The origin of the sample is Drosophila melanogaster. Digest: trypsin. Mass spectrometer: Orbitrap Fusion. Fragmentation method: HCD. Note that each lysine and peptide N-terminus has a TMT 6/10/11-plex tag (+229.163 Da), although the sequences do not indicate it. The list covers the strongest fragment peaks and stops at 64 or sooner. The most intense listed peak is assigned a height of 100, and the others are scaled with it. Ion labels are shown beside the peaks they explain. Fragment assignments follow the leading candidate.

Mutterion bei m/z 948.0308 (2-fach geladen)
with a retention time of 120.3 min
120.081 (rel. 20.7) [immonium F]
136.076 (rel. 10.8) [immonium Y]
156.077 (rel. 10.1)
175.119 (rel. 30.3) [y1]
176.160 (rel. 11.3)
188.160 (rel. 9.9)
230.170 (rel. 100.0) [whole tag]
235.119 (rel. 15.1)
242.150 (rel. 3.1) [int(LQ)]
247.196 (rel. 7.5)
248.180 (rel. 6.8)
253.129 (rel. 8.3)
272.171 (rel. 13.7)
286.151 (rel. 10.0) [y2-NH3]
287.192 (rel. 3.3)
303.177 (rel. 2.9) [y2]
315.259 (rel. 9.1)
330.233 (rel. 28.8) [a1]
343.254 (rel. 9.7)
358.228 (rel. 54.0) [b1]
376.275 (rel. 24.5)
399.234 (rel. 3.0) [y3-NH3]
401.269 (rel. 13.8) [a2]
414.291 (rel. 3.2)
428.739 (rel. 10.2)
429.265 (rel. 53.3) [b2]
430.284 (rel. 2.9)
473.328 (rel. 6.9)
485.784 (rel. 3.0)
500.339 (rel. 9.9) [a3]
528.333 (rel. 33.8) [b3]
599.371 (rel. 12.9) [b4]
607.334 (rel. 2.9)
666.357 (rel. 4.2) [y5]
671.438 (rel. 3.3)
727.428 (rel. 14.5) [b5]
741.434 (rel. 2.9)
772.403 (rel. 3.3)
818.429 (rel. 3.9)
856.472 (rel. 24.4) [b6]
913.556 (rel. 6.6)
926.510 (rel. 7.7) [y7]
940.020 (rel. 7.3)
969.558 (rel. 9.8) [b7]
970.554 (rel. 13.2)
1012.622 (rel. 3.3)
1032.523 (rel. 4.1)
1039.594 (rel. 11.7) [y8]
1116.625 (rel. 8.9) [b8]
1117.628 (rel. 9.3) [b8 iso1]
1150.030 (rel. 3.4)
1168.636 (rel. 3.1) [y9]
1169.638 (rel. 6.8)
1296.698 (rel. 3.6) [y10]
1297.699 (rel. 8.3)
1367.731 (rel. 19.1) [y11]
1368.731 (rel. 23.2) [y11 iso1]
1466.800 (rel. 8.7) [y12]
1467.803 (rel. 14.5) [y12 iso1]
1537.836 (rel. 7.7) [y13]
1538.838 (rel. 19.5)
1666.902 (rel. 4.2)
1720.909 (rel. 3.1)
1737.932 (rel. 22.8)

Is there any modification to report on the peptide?
None.

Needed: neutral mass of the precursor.
1894.047 Da, where the mass equals 2 times (m/z − 1.00728).

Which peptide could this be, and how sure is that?
1. QAVAQELFLSYLQR, probability 99%

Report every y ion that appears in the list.
y1, y2, y5, y7, y8, y9, y10, y11, y12 and y13.

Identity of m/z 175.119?
The signal at m/z 175.119 corresponds to y1, namely the last residue (R), charge 1+.